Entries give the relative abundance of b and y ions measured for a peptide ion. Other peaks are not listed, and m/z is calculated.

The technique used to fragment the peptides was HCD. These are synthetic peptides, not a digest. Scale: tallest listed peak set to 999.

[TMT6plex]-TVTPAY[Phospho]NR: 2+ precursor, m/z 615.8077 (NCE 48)
175.119 999 y1
289.162 100 y2
331.218 799 b1
430.286 549 b2
531.334 699 b3
532.192 100 y3
699.424 280 b5
700.281 410 y5
801.329 120 y6
900.398 70 y7
942.453 30 b6

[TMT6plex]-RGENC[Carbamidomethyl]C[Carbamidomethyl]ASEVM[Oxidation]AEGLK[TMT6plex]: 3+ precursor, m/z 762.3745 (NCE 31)
286.671 21 b3²⁺
343.693 21 b4²⁺
376.276 383 y1
386.271 21 b1
489.360 128 y2
503.723 106 b6²⁺
539.242 106 b7²⁺
546.381 659 y3
572.335 21 b3
582.758 191 b8²⁺
647.279 999 b9²⁺
675.424 361 y4
686.378 21 b4
696.814 638 b10²⁺
746.461 553 y5
770.331 574 b11²⁺
805.850 149 b12²⁺
870.371 276 b13²⁺
893.496 255 y6
898.882 64 b14²⁺
955.424 64 b15²⁺
992.565 64 y7
1077.477 64 b7
1121.607 42 y8
1164.509 42 b8
1208.639 21 y9
1293.551 170 b9
1392.620 64 b10

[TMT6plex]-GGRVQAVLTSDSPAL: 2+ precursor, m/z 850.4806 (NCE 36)
132.102 10 y1
203.139 70 y2
287.192 10 b1
300.192 390 y3
387.224 50 y4
449.277 110 b7²⁺
500.314 30 b3
505.819 140 b8²⁺
556.343 100 b9²⁺
599.383 20 b4
599.859 70 b10²⁺
657.372 999 b11²⁺
678.878 20 y13²⁺
700.888 290 b12²⁺
727.441 20 b5
749.415 70 b13²⁺
784.933 90 b14²⁺
798.478 30 b6
897.547 50 b7
1010.631 50 b8
1111.678 20 b9
1198.711 20 b10
1313.737 260 b11
1356.748 20 y13
1400.770 70 b12

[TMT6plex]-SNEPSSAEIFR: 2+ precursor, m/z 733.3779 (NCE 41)
175.119 999 y1
317.202 290 b1
322.187 170 y2
431.245 340 b2
435.271 310 y3
560.288 849 b3
564.314 50 y4
635.351 70 y5
722.383 90 y6
744.373 140 b5
809.415 50 y7
831.405 250 b6
902.442 240 b7
906.468 659 y8
1031.484 420 b8
1035.510 60 y9
1144.568 40 b9
1149.553 80 y10

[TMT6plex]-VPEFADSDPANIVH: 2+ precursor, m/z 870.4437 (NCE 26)
156.077 999 y1
255.145 619 y2
329.239 629 b1
368.229 110 y3
482.272 50 y4
555.334 70 b3
650.362 539 y6
702.402 50 b4
706.328 40 y13²⁺
773.440 50 b5
852.421 80 y8
888.466 180 b6
967.448 20 y9
975.498 50 b7
1090.525 899 b8
1258.615 100 b10
1372.658 200 b11
1411.649 200 y13
1485.742 220 b12
1584.811 220 b13

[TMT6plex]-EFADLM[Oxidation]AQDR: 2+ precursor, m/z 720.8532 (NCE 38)
175.119 719 y1
290.146 60 y2
359.213 400 b1
418.204 40 y3
489.242 120 y4
506.281 160 b2
577.318 140 b3
692.345 999 b4
749.361 60 y6
805.429 300 b5
952.465 40 b6

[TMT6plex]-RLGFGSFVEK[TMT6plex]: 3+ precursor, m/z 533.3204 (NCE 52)
193.639 290 b1²⁺
253.163 20 y2²⁺
278.692 80 b3²⁺
352.226 30 b4²⁺
376.276 999 y1
380.737 140 b5²⁺
386.271 350 b1
424.253 210 b6²⁺
448.258 10 y6²⁺
497.787 50 b7²⁺
499.355 50 b2
505.318 869 y2
556.377 90 b3
604.387 270 y3
703.445 50 b4
751.455 20 y4
760.467 80 b5
847.499 120 b6
994.567 30 b7

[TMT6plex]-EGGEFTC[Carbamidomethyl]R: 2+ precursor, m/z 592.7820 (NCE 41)
175.119 699 y1
335.150 110 y2
359.213 260 b1
416.234 50 b2
436.197 80 y3
473.256 200 b3
583.266 280 y4
602.298 999 b4
712.308 30 y5
749.367 440 b5
769.330 40 y6
826.351 500 y7
850.414 140 b6

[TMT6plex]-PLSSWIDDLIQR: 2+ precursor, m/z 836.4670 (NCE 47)
175.119 769 y1
303.178 230 y2
327.223 80 b1
416.262 80 y3
440.307 360 b2
527.339 350 b3
529.346 999 y4
614.371 480 b4
644.373 539 y5
759.400 70 y6
800.450 280 b5
913.534 60 b6
1143.588 310 b8

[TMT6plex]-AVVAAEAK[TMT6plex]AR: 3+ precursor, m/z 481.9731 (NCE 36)
175.119 529 y1
246.156 90 y2
301.207 270 b1
302.211 60 y3²⁺
337.729 999 y4²⁺
400.276 380 b2
402.250 50 y5²⁺
437.769 70 y6²⁺
473.288 150 y7²⁺
499.344 460 b3
522.822 280 y8²⁺
570.381 440 b4
572.356 330 y9²⁺
599.882 390 b8²⁺
603.414 30 y3
635.400 310 b9²⁺
641.418 260 b5
674.451 60 y4
770.461 170 b6
803.494 50 y5
841.498 20 b7
874.531 60 y6
945.568 100 y7
1044.636 50 y8

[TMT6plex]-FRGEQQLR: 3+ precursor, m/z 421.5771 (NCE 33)
175.119 849 y1
267.173 180 b2²⁺
288.203 310 y2
360.206 260 b4²⁺
377.239 190 b1
416.262 300 y3
424.235 529 b5²⁺
443.746 80 y7²⁺
488.264 999 b6²⁺
544.320 380 y4
544.806 450 b7²⁺
719.404 50 b4
730.384 310 y6
847.462 90 b5
975.521 30 b6